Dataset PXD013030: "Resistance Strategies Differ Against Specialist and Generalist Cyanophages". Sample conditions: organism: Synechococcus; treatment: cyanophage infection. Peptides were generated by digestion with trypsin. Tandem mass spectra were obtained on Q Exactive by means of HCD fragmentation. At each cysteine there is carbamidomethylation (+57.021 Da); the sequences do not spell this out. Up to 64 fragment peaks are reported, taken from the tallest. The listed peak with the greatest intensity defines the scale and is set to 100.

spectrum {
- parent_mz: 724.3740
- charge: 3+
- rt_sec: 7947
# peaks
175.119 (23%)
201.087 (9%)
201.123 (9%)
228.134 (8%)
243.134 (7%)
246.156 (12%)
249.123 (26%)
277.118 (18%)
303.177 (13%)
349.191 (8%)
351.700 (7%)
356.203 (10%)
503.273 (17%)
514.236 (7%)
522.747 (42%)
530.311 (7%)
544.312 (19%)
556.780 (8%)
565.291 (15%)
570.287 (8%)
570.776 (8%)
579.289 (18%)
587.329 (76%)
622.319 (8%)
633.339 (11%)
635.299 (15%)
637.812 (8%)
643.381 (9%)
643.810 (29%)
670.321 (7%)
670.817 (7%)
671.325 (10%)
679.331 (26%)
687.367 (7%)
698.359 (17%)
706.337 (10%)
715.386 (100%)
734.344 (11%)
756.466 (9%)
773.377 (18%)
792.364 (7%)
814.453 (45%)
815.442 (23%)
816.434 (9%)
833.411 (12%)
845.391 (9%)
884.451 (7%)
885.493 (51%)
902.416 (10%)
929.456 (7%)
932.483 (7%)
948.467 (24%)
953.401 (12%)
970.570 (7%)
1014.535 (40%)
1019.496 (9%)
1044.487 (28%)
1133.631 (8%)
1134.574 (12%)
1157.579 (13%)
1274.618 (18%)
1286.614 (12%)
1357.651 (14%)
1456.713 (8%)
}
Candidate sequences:
1) AAGRFPSQNDLEAVQGNIQR, probability 0.99
Monoisotopic mass: 2170.0879 Da
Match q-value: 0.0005
Measured neutral mass: 2170.100 Da
Order not fixed by the main ion series: A1-R4, P6-N9, N17-I18
Annotation: 175.119: y1; 303.177: y2; 530.311: y4; 587.329: y5; 715.386: y6; 814.453: y7; 885.493: y8; 1014.535: y9; 356.203: b4; 503.273: b5; 929.456: b9; 1044.487: b10; 522.747: b10^2+; 1157.579: b11; 579.289: b11^2+; 1286.614: b12; 643.810: b12^2+; 1357.651: b13; 679.331: b13^2+; 1456.713: b14; 698.359: y6-17; 243.134: b5-18^2+; 514.236: b10-17^2+; 570.287: b11-18^2+; 570.776: b11-17^2+; 635.299: b12-17^2+; 670.817: b13-17^2+; 201.087: int. EA; 228.134: int. VQ; 671.325: b13-17^2+ isotope